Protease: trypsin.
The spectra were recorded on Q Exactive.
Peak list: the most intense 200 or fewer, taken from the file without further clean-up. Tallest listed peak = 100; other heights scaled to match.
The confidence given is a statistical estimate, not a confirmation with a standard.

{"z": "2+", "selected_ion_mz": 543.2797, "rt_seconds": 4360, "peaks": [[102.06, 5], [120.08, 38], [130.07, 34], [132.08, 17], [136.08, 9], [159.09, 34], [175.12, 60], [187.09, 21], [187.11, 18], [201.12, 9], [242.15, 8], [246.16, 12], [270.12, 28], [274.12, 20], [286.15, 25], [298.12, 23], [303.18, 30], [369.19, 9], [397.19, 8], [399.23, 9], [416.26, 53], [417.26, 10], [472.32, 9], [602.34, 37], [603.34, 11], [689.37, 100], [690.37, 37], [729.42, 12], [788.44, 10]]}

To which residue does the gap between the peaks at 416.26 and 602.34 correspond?
The gap equals 186.08 and corresponds to tryptophan (W), which has a residue mass of 186.08.

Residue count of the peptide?
8 residues.

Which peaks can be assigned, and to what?
159.09,W immonium
175.12,y1
187.11,int(VS)
242.15,int(IQ)
270.12,a2
274.12,int(SW)
286.15,y2-NH3
298.12,b2
303.18,y2
369.19,a3
397.19,b3
399.23,y3-NH3
416.26,y3
417.26,y3 13C
602.34,y4
603.34,y4 13C
689.37,y5
690.37,y5 13C
788.44,y6

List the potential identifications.
[-17.0265]-QWVSWIQR (near certain)

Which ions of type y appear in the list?
y1, y2, y3, y4, y5 and y6.

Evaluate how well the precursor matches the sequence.
theoretical_mz=543.2800; error=-0.5 ppm.